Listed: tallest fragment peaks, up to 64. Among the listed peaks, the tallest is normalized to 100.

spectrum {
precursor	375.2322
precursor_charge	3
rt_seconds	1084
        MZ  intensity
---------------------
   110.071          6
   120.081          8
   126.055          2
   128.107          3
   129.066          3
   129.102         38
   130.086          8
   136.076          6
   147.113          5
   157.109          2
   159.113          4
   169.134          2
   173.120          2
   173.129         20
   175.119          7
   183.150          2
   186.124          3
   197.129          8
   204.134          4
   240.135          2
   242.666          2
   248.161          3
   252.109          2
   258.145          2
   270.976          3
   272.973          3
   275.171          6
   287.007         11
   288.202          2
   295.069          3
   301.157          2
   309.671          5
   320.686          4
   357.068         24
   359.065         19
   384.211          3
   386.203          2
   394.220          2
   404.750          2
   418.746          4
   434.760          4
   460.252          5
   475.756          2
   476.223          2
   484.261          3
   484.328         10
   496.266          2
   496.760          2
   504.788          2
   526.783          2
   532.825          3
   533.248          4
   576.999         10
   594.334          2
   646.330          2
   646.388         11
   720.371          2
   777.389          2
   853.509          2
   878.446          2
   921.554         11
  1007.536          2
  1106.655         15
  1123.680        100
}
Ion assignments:
- y1 +R, 175.119
- y2 +L, 288.202
- y4 +PV, 484.328
- y4^2+, 242.666
- y8^2+, 434.760
- b5, 484.261
- b6^2+ +R, 320.686
- b8^2+ +PV, 418.746
- y1-18, 157.109
- b2-17^2+, 120.081
- p, 1123.680
Peptide call: RVNGGRPVLR, 90%
Modified residues: none | Molecular formula: C47H86N20O12 | Intensity explained: 33%

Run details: The sample was obtained from Homo sapiens. Recorded for this sample: material: primary tumor tissue (colon); clinical group: colorectal adenocarcinoma; extract: HLA class I peptides (W6/32 immunoprecipitation). The peptides went into the measurement without being digested by a protease. Mass spectrometer used: Orbitrap Ascend.